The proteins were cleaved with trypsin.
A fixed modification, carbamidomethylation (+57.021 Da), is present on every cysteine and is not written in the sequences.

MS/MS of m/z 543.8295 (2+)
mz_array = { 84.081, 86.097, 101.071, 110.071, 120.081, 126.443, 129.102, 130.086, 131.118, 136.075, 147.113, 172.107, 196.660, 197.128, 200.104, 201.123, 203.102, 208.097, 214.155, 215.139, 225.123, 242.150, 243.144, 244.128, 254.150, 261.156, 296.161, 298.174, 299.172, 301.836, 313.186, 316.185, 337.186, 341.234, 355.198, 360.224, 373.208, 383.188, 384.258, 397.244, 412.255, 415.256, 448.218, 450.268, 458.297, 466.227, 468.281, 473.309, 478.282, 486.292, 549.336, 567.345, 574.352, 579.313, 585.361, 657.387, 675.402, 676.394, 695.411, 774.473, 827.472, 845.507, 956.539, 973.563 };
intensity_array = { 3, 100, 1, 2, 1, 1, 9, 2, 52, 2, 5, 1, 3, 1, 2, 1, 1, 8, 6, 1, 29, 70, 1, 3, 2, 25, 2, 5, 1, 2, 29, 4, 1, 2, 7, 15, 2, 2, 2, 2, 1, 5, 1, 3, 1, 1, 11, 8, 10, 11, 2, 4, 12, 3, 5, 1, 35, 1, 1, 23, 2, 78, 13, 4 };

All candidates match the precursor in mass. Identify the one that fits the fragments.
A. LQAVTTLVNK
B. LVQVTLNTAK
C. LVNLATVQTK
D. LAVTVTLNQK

A, which is LQAVTTLVNK. Number of matched b and y ions: 12 for A, 2 for B, 2 for C and 3 for D.

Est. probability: 99%
Interpreted peaks:
147.113	y1
261.156	y2
360.224	y3
473.309	y4
574.352	y5
675.402	y6
774.473	y7
845.507	y8
973.563	y9
242.150	b2
313.186	b3
412.255	b4
129.102	y1-H2O
130.086	y1-NH3
243.144	y2-H2O
244.128	y2-NH3
657.387	y6-H2O
956.539	y9-NH3
478.282	y9-H2O++
225.123	b2-NH3
296.161	b3-NH3
214.155	a2
384.258	a4
172.107	int QA-CO
197.128	int TL-H2O
200.104	int QA
201.123	int VT
203.102	int TT
215.139	int TL
298.174	int TTL-H2O
299.172	int QAV
316.185	int TTL
373.208	int AVTT
415.256	int VTTL
84.081	K-NH3 immonium
86.097	L/I immonium
101.071	Q immonium